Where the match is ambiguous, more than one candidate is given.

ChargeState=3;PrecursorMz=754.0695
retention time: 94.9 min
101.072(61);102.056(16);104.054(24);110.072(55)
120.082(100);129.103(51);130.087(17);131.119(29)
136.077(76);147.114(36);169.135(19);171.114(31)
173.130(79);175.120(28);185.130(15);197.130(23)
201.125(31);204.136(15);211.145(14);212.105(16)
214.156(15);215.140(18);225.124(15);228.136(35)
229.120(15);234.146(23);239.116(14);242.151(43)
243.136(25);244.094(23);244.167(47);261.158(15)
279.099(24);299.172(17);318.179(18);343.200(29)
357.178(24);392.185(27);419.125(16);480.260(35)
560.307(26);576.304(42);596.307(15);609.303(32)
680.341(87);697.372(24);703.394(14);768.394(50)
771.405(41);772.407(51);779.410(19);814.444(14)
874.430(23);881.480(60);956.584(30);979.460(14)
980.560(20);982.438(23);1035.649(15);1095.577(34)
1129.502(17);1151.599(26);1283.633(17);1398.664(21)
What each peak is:
imm. Q: 101.072
imm. E: 102.056
y1-H2O: 129.103
y1-NH3: 130.087
imm. Y: 136.077
y1: 147.114
a2: 214.156
b2-NH3: 225.124
b2: 242.151
y2: 261.158
y3: 318.179
b3: 357.178
y14(2+): 814.444
Potential peptides:
* IQDYLLLDQQQDKEVLGNK, 0.90
Chemical formula: C99H162N26O34
Theoretical neutral mass: 2259.1747 Da
Error: +5.3 ppm
Species: Candida albicans
Measured neutral mass: 2259.187 Da
Residues the ladder does not order: I1-Q2, Y4-L5, L6-L16

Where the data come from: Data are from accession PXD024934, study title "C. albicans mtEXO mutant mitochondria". The analysed material came from Candida albicans. Experimental condition: material: isolated mitochondria; extract: FASP trypsin digest. Digestion: trypsin. Acquired on LTQ Orbitrap Elite with HCD.